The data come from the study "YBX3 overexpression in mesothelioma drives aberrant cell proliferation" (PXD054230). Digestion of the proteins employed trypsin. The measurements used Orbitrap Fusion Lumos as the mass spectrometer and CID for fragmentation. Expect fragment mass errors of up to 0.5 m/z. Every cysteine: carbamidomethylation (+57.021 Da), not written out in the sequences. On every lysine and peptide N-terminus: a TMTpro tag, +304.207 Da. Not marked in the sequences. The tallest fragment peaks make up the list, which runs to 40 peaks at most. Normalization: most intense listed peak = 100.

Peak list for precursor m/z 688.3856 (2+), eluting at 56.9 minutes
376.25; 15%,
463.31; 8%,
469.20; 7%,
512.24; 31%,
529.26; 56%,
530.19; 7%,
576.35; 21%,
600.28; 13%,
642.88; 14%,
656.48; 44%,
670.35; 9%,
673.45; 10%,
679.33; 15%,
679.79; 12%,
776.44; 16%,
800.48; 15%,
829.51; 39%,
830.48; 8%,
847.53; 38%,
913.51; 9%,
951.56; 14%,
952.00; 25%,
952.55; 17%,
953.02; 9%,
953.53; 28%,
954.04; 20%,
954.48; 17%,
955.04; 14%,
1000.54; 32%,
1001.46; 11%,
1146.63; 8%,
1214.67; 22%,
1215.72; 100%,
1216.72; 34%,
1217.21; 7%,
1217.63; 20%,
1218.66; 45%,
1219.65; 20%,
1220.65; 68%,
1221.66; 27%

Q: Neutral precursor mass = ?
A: M = (m/z − 1.00728) × 2 = 1374.757 Da.

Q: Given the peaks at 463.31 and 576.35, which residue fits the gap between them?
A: The interval measures 113.04 and matches leucine or isoleucine (L/I), residue mass 113.08.

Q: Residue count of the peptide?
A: It contains 10 residues.

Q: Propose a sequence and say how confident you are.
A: ASLLSAPPCR 99%

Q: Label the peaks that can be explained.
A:
ion	m/z
y4	529.26
y5	600.28
y7	800.48
y8	913.51
y9	1000.54
b1	376.25
b2	463.31
b3	576.35
b5	776.44
b6	847.53
y4-NH3	512.24
y6-NH3	670.35
b6-H2O	829.51
parent-H2O++	679.33
y4 13C	530.19
y9 13C	1001.46

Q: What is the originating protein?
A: Myoferlin (MYOF, Q9NZM1), residues 1417 to 1426.

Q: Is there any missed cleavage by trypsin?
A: No, none.

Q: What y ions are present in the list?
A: y4, y5, y7, y8 and y9.